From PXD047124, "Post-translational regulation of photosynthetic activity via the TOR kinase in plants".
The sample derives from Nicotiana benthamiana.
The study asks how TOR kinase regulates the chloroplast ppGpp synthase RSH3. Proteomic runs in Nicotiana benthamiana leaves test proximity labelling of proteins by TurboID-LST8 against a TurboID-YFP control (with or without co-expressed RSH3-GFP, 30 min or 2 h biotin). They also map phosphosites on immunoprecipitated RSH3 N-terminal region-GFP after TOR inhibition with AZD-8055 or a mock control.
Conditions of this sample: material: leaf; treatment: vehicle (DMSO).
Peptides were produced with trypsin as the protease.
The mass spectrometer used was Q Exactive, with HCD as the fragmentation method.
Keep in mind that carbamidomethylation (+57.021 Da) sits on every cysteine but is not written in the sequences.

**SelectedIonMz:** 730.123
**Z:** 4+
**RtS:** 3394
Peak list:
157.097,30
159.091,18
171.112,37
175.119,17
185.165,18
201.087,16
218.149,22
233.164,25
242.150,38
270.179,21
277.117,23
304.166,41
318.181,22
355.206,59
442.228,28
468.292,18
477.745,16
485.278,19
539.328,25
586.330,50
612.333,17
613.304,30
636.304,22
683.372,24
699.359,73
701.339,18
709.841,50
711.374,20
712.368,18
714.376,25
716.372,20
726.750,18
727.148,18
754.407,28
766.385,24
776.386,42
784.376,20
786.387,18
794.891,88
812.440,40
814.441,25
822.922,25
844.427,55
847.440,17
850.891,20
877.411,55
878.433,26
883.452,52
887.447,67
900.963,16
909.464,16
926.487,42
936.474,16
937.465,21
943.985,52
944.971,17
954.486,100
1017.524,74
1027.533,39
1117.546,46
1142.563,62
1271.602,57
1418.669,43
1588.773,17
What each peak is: y2 +AK = 218.149 | y3 +H = 355.206 | y4 +I = 468.292 | y5 +A = 539.328 | y6 +C = 699.359 | y7 +L = 812.440 | y8 +N = 926.487 | y9 +T = 1027.533 | y10 +D = 1142.563 | y11 +E = 1271.602 | y11 2+ = 636.304 | y12 +F = 1418.669 | y12 2+ = 709.841 | y13 2+ +L = 766.385 | y14 +G = 1588.773 | y14 2+ = 794.891 | y15 2+ +V = 844.427 | y16 2+ +L = 900.963 | b2 +VA = 171.112 | b3 +A = 242.150 | b6 +LQE = 612.333 | b7 +A = 683.372 | b8 +A = 754.407 | b9 +E = 883.452 | b10 +A = 954.486 | b11 +Y = 1117.546 | y8-NH3 = 909.464 | b10-H2O = 936.474 | b10-NH3 = 937.465 | VG internal = 157.097 | EA internal = 201.087 | LVG internal = 270.179 | FE internal = 277.117 | GLF internal = 318.181 | ALQE internal = 442.228
Hits:
- VAALQEAAEAYLVGLFEDTNLCAIHAK (0.99)
Calculated mass: 2916.4691 Da; Bonds covered: 22 of 26; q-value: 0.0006; Measured neutral mass: 2916.463 Da; Stretches of unproven order: V1-A2, L4-E6, A26-K27